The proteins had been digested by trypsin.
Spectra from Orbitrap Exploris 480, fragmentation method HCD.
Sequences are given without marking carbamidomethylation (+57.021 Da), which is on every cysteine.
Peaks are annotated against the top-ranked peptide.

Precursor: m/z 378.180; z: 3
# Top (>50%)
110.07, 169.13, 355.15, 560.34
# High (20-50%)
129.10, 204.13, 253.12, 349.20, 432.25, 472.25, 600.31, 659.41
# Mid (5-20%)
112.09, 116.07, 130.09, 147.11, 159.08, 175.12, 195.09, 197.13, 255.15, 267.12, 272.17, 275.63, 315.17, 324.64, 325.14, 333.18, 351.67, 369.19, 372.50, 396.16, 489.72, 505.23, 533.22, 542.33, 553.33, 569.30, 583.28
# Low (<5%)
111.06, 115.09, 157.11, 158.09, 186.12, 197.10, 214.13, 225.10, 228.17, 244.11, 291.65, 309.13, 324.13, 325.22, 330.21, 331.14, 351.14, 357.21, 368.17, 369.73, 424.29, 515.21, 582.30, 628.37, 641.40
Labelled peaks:
  175.12 y(1) +R
  272.17 y(2) +P
  472.25 y(4) +GE(+14.02)
  600.31 y(5) +Q
  369.19 y(6)^2 +H
  195.09 b(2) +HG
  309.13 b(3) +N
  396.16 b(4) +S
  533.22 b(5) +H
  267.12 b(5)^2
  331.14 b(6)^2 +Q
  157.11 y(1)-H2O
  158.09 y(1)-NH3
  255.15 y(2)-NH3
  582.30 y(5)-H2O
  583.28 y(5)-NH3
  291.65 y(5)-H2O^2
  489.72 y(9)-NH3^2
  515.21 b(5)-H2O
  351.14 b(7)-NH3^2
  368.17 a(4)
  505.23 a(5)
  372.50 precursor-NH3^3
  110.07 imm H
  112.09 imm R-NH3
Candidates, best first:
- HGNSHQGE(+14.02)PR [90%]
Modified residues: methylation on E8
Matched intensity: 36%
Bond coverage: 7 of 9
Species: Homo sapiens
Neutral mass: 1131.518 Da